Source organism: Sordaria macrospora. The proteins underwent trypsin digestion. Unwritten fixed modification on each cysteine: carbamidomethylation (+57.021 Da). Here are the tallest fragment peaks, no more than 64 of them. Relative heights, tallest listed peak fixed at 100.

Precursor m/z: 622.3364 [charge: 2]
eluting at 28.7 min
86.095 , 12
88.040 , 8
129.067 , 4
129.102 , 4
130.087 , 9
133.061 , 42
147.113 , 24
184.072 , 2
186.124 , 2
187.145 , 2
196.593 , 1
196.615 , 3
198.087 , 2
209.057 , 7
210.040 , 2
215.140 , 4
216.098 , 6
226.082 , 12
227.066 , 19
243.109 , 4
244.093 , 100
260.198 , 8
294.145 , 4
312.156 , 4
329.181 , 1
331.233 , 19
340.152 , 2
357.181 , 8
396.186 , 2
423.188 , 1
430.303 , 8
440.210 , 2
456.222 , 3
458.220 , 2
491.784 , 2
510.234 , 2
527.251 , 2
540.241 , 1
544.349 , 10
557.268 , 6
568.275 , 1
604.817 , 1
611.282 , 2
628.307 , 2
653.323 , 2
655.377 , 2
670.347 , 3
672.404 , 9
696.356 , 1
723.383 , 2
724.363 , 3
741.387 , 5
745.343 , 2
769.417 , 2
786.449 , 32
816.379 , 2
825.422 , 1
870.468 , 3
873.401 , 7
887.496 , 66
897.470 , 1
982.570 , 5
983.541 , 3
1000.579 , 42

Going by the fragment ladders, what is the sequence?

A neutral mass of 1242.658 Da follows from the precursor at m/z 622.3364 with charge 2+.

In the y series, reading runs from the C-terminus and begins at water plus a proton (19.018):
y1 147.113: +128.095 = K
y2 260.198: +113.085 = L/I
y3 331.233: +71.035 = A
y4 430.303: +99.070 = V
y5 544.349: +114.046 = N
y6 672.404: +128.055 = Q
y7 786.449: +114.045 = N
y8 887.496: +101.047 = T
y9 1000.579: +113.083 = L/I
Subtract the last y ion from the whole peptide (MH+): 243.09 = a gap, perhaps D + Q, or E + N, or G + W

Reading the b ions from the N-terminus, with a proton (1.007) as the start:
b2 244.093: +243.086 = a gap, perhaps D + Q, or E + N, or G + W
b3 357.181: +113.088 = L/I

These singly charged ions give only part of the sequence: (243.086 Da)LTNQNVALK. Leu and Ile weigh the same, so both are written L.

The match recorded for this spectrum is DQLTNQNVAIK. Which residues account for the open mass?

243.086 = DQ (calculated 243.086)
Calculated mass 1242.657 Da; observed 1242.658 Da.

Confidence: 0.99
Matched peaks: y(1) (147.113); y(2) (260.198); y(3) (331.233); y(4) (430.303); y(5) (544.349); y(6) (672.404); y(7) (786.449); y(8) (887.496); y(9) (1000.579); b(2) (244.093); b(3) (357.181); y(1)-H2O (129.102); y(1)-NH3 (130.087); y(6)-NH3 (655.377); y(7)-NH3 (769.417); y(8)-NH3 (870.468); y(9)-H2O (982.570); y(9)-H2O^2 (491.784); b(2)-H2O (226.082); b(2)-NH3 (227.066); b(3)-NH3 (340.152); b(4)-H2O (440.210); a(1) (88.040); a(2) (216.098); a(3) (329.181); LT-CO internal (187.145); LT internal (215.140); NQ internal (243.109); NQNV internal (456.222); L/I immonium (86.095)